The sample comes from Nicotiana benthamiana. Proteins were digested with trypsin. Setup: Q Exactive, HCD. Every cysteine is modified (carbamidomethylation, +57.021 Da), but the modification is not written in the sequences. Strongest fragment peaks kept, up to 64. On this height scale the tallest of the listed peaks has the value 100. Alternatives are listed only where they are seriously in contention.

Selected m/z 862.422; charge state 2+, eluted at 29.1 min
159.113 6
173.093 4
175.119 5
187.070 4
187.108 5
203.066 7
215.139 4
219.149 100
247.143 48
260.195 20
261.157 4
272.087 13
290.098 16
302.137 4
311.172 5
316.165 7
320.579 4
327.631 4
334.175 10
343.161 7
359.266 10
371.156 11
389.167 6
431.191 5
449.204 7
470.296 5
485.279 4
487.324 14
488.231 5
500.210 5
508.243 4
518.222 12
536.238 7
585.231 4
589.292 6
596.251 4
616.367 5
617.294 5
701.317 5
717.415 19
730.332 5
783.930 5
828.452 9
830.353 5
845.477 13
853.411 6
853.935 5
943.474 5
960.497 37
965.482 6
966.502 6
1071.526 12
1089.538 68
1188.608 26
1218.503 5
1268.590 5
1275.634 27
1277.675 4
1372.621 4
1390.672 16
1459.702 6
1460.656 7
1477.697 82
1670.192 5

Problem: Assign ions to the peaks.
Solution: [(260.195, "y2+"), (359.266, "y3+"), (487.324, "y4+"), (616.367, "y5+"), (717.415, "y6+"), (845.477, "y7+"), (960.497, "y8+"), (1089.538, "y9+"), (1188.608, "y10+"), (1275.634, "y11+"), (1390.672, "y12+"), (1477.697, "y13+"), (247.143, "b2+"), (334.175, "b3+"), (449.204, "b4+"), (536.238, "b5+"), (470.296, "y4-NH3+"), (828.452, "y7-NH3+"), (943.474, "y8-NH3+"), (1071.526, "y9-H2O+"), (1459.702, "y13-H2O+"), (1460.656, "y13-NH3+"), (316.165, "b3-H2O+"), (431.191, "b4-H2O+"), (518.222, "b5-H2O+"), (617.294, "b6-H2O+"), (219.149, "a2+"), (508.243, "a5+"), (853.411, "p-H2O++"), (159.113, "int(VS-CO)"), (187.108, "int(VS)"), (203.066, "int(SD)"), (272.087, "int(SDS-H2O)"), (290.098, "int(SDS)"), (302.137, "int(VSD)"), (389.167, "int(VSDS)")]

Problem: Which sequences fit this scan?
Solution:
1) FVSDSVEDQTEQVLK (very high, 99%)

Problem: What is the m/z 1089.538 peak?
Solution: The peak at m/z 1089.538 is assigned to y9+, which represents the last 9 residues (EDQTEQVLK), charge 1+.

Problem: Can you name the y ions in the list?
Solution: y2, y3, y4, y5, y6, y7, y8, y9, y10, y11, y12 and y13.

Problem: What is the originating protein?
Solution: Ribonuclease UK114 (LOC104214509, A0A1U7VKW8, Nicotiana sylvestris), residues 104 to 118.